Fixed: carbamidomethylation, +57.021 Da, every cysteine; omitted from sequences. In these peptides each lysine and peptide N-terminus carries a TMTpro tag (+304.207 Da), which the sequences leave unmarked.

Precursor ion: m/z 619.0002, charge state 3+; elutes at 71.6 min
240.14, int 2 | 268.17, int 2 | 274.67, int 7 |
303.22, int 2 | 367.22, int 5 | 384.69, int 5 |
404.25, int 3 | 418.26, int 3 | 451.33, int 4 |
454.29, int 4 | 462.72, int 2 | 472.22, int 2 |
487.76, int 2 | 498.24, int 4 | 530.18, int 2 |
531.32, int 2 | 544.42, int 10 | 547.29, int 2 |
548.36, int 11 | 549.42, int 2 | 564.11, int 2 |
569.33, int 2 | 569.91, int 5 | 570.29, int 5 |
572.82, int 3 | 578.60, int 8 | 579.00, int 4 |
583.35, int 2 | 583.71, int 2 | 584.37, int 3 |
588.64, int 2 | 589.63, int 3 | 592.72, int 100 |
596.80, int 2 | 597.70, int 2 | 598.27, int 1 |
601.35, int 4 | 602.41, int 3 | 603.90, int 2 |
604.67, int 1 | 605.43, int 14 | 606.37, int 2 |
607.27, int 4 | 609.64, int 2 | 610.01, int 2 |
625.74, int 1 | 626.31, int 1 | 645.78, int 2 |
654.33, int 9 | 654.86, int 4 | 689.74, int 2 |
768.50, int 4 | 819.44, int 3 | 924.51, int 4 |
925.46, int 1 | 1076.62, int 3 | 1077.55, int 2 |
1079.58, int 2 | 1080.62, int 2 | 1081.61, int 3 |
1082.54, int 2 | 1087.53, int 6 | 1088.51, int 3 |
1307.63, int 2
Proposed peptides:
#1 VFGSNDYYGPK | almost certain
Mods: only the fixed ones; Theoretical neutral mass: 1853.9809 Da; Precursor mass error: -1.1 ppm; Intensity explained: 28%; Cleavages seen: 6 of 10; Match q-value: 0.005; Cleavage: one end was not made by the enzyme; Order not shown by the fragments: F2-D6
Fragment matches:
* 605.43 = y3
* 548.36 = y2
* 544.42 = b7++
* 654.33 = b9++
* 274.67 = y2++
* 1087.53 = b7
* 924.51 = b6
* 768.50 = y4
* 451.33 = y1
* 1088.51 = b7 isotope
* 404.25 = b1
* 606.37 = y3 isotope
* 1307.63 = b9
* 303.22 = y3++
* 462.72 = b6++
* 549.42 = y2 isotope
* 925.46 = b6 isotope

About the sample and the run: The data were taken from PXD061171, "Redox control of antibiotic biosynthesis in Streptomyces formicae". The sample was taken from Streptomyces formicae. Sample details: material: whole-cell biomass; medium: SFM agar; time: 5 days growth. Digestion: trypsin. Acquired on Orbitrap Eclipse with CID. Fragment masses are of low resolution, good to about 0.5 m/z.